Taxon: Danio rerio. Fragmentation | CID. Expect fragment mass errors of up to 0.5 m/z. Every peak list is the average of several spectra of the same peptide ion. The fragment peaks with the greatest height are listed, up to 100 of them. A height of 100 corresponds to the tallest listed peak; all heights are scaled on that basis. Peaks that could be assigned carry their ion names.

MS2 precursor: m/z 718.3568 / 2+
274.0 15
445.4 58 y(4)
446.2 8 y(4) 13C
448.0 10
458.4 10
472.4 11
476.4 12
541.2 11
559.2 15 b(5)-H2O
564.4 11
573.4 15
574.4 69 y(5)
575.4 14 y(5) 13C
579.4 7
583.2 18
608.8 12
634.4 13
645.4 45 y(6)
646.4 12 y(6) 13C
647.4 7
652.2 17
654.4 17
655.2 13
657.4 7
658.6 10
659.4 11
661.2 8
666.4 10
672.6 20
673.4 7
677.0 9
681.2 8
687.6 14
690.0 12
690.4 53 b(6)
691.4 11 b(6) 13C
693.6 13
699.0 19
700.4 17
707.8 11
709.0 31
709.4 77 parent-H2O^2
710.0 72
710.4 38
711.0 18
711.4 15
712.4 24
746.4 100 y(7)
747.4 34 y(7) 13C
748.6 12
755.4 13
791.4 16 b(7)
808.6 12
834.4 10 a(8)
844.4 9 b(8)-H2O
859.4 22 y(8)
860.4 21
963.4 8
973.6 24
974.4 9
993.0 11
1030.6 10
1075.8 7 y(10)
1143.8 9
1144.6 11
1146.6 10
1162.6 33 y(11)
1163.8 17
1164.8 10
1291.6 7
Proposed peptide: SWSDTITAEGLQK (almost certain)
PTMs: none
Order taken from the database: S1-W2, D4-T5, G10-K13